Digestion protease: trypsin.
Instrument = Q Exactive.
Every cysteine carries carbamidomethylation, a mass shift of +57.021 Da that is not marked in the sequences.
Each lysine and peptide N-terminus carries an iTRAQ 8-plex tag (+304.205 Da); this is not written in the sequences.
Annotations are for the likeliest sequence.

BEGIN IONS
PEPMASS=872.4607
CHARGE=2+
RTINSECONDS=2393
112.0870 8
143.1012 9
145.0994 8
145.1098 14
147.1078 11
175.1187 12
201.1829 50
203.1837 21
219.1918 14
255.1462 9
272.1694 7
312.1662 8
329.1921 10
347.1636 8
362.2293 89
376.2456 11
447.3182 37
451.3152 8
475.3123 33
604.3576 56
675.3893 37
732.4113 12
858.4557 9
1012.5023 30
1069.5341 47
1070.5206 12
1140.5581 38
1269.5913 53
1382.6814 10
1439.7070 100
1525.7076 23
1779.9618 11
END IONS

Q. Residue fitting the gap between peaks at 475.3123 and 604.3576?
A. The interval measures 129.0453 and matches glutamate (E), residue mass 129.0426.

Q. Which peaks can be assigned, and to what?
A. 175.1187 = y(1), 272.1694 = y(2), 329.1921 = y(3), 1012.5023 = y(10), 1069.5341 = y(11), 1140.5581 = y(12), 1269.5913 = y(13), 1382.6814 = y(14), 362.2293 = b(1), 475.3123 = b(2), 604.3576 = b(3), 675.3893 = b(4), 732.4113 = b(5), 255.1462 = y(2)-NH3, 312.1662 = y(3)-NH3, 447.3182 = a(2), 112.0870 = imm R-NH3

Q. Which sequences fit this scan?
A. GIEAGPGPMGLMGPR (prob. 0.99)

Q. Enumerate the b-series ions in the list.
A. b1, b2, b3, b4 and b5.

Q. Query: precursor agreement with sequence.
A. The calculated value is m/z 872.4630, and the resulting error is -2.6 ppm.